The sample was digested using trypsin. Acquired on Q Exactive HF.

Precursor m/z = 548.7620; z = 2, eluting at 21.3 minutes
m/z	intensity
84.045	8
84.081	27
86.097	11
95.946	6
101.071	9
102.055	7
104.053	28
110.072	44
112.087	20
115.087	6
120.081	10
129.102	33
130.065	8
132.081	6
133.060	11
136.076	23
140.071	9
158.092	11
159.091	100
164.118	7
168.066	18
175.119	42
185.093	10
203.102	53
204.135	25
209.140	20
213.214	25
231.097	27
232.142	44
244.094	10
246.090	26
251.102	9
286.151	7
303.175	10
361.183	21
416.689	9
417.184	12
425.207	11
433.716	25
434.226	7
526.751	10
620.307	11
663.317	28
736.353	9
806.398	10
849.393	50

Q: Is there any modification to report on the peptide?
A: Nope.

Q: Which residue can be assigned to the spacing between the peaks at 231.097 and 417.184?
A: The distance between the peaks is 186.087, which fits the residue mass of tryptophan (W), 186.079.

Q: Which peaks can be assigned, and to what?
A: 175.119 (y1 +R); 232.142 (y2 +G); 361.183 (y3 +E); 433.716 (y6(2+) +WYR); 231.097 (b2 +TE); 417.184 (b3 +W); 736.353 (b5 +YR); 158.092 (y1-NH3); 663.317 (y5-NH3); 849.393 (y6-NH3); 425.207 (y6-NH3(2+)); 203.102 (a2); 286.151 (RE internal); 84.045 (imm(E-H2O)); 102.055 (imm(E)); 112.087 (imm(R-NH3)); 136.076 (imm(Y)); 159.091 (imm(W))

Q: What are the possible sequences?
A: TEWYREGR, probability 98%

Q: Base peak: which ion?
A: m/z 159.091 is labelled imm(W), which refers to the immonium ion of tryptophan.